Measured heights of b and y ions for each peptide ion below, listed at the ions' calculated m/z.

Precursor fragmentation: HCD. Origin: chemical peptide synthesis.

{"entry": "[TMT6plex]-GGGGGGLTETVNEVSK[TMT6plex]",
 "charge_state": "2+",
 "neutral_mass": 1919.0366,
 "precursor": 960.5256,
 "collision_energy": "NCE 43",
 "ions": [[287.19, 34, "b1"], [344.21, 27, "b2"], [376.28, 69, "y1"], [401.23, 26, "b3"], [458.26, 31, "b4"], [463.31, 100, "y2"], [515.28, 39, "b5"], [562.38, 39, "y3"], [572.30, 100, "b6"], [685.38, 74, "b7"], [691.42, 16, "y4"], [703.39, 2, "y11^2+"], [786.43, 39, "b8"], [805.46, 24, "y5"], [904.53, 7, "y6"], [915.47, 58, "b9"], [1005.58, 8, "y7"], [1016.52, 37, "b10"], [1115.59, 10, "b11"], [1134.62, 4, "y8"], [1229.63, 17, "b12"], [1235.67, 3, "y9"], [1358.67, 13, "b13"]]}

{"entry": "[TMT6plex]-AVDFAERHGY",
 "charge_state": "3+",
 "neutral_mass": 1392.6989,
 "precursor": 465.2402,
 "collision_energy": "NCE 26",
 "ions": [[182.08, 11, "y1"], [239.10, 14, "y2"], [266.63, 5, "y4^2+"], [301.21, 5, "b1"], [331.16, 3, "y5^2+"], [366.67, 8, "y6^2+"], [376.16, 5, "y3"], [400.28, 9, "b2"], [440.21, 41, "y7^2+"], [497.72, 2, "y8^2+"], [509.78, 32, "b7^2+"], [515.30, 100, "b3"], [532.26, 10, "y4"], [547.26, 1, "y9^2+"], [578.31, 29, "b8^2+"], [606.82, 24, "b9^2+"], [661.31, 37, "y5"], [732.34, 30, "y6"], [862.45, 4, "b6"], [879.41, 4, "y7"], [994.44, 2, "y8"], [1018.55, 1, "b7"]]}

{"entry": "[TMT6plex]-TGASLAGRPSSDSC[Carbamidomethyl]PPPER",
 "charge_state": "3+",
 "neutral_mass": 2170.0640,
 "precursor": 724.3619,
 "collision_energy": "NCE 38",
 "ions": [[175.12, 63, "y1"], [298.16, 6, "y5^2+"], [331.22, 10, "b1"], [388.24, 5, "b2"], [401.21, 6, "y3"], [459.28, 13, "b3"], [472.28, 40, "b8^2+"], [498.27, 13, "y4"], [546.31, 26, "b4"], [595.32, 53, "y5"], [659.39, 24, "b5"], [665.35, 100, "b12^2+"], [708.87, 23, "b13^2+"], [730.43, 19, "b6"], [755.35, 10, "y6"], [787.45, 12, "b7"], [788.88, 54, "b14^2+"], [837.41, 9, "b15^2+"], [842.38, 75, "y7"], [920.93, 18, "y18^2+"], [998.98, 15, "b18^2+"], [1044.44, 7, "y9"], [1228.53, 49, "y11"]]}

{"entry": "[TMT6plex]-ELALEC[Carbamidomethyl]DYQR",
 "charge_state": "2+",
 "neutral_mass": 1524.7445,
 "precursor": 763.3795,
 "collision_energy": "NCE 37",
 "ions": [[175.12, 61, "y1"], [303.18, 9, "y2"], [359.21, 64, "b1"], [466.24, 100, "y3"], [472.30, 42, "b2"], [543.33, 70, "b3"], [656.42, 45, "b4"], [741.30, 21, "y5"], [785.46, 36, "b5"], [870.34, 13, "y6"], [945.49, 8, "b6"], [983.43, 12, "y7"], [1054.46, 22, "y8"], [1060.52, 60, "b7"], [1167.55, 31, "y9"], [1223.58, 6, "b8"]]}

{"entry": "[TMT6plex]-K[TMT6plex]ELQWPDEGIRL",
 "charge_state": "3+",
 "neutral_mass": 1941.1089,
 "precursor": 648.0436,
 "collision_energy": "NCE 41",
 "ions": [[132.10, 2, "y1"], [288.20, 9, "y2"], [294.22, 14, "b1^2+"], [358.74, 100, "b2^2+"], [400.22, 2, "y7^2+"], [401.29, 40, "y3"], [415.28, 54, "b3^2+"], [458.31, 37, "y4"], [479.31, 85, "b4^2+"], [572.35, 16, "b5^2+"], [587.35, 59, "y5"], [587.43, 6, "b1"], [620.88, 1, "b6^2+"], [678.39, 17, "b7^2+"], [702.38, 11, "y6"], [716.47, 15, "b2"], [742.91, 3, "b8^2+"], [771.42, 3, "b9^2+"], [799.43, 28, "y7"], [827.96, 3, "b10^2+"], [829.55, 10, "b3"], [957.61, 15, "b4"], [985.51, 8, "y8"], [1113.57, 6, "y9"], [1143.69, 2, "b5"], [1226.65, 3, "y10"], [1355.70, 2, "y11"]]}

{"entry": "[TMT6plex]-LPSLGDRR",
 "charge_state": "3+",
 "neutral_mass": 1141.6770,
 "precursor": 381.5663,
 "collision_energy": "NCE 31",
 "ions": [[166.11, 100, "y2^2+"], [175.12, 38, "y1"], [223.63, 4, "y3^2+"], [252.14, 6, "y4^2+"], [308.68, 6, "y5^2+"], [331.22, 15, "y2"], [343.25, 76, "b1"], [352.20, 3, "y6^2+"], [400.72, 68, "y7^2+"], [440.31, 4, "b2"], [446.25, 1, "y3"], [484.79, 7, "b7^2+"], [503.27, 7, "y4"], [527.34, 62, "b3"], [616.35, 2, "y5"], [640.42, 3, "b4"], [697.44, 2, "b5"], [703.38, 2, "y6"], [800.44, 4, "y7"], [812.47, 17, "b6"]]}

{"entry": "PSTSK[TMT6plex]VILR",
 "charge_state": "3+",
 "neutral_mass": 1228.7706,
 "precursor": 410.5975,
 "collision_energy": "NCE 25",
 "ions": [[175.12, 8, "y1"], [185.09, 7, "b2"], [286.14, 1, "b3"], [288.20, 2, "y2"], [365.72, 5, "b5^2+"], [401.29, 3, "y3"], [415.25, 3, "b6^2+"], [429.31, 4, "y5^2+"], [472.83, 15, "y6^2+"], [500.36, 6, "y4"], [523.35, 52, "y7^2+"], [566.87, 100, "y8^2+"]]}

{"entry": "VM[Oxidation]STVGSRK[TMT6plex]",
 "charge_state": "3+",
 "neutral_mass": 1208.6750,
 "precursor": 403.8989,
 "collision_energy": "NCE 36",
 "ions": [[247.11, 5, "b2"], [266.69, 2, "y2^2+"], [310.21, 1, "y3^2+"], [338.72, 22, "y4^2+"], [376.28, 23, "y1"], [388.25, 21, "y5^2+"], [438.78, 24, "y6^2+"], [482.29, 100, "y7^2+"], [555.81, 12, "y8^2+"], [676.43, 4, "y4"], [775.50, 1, "y5"]]}

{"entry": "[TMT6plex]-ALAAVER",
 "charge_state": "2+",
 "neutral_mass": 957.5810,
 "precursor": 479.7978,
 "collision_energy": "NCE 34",
 "ions": [[175.12, 100, "y1"], [301.21, 24, "b1"], [304.16, 4, "y2"], [403.23, 2, "y3"], [414.29, 18, "b2"], [474.27, 7, "y4"], [485.33, 34, "b3"], [545.30, 12, "y5"], [556.37, 75, "b4"], [655.43, 40, "b5"], [658.39, 15, "y6"], [784.48, 29, "b6"]]}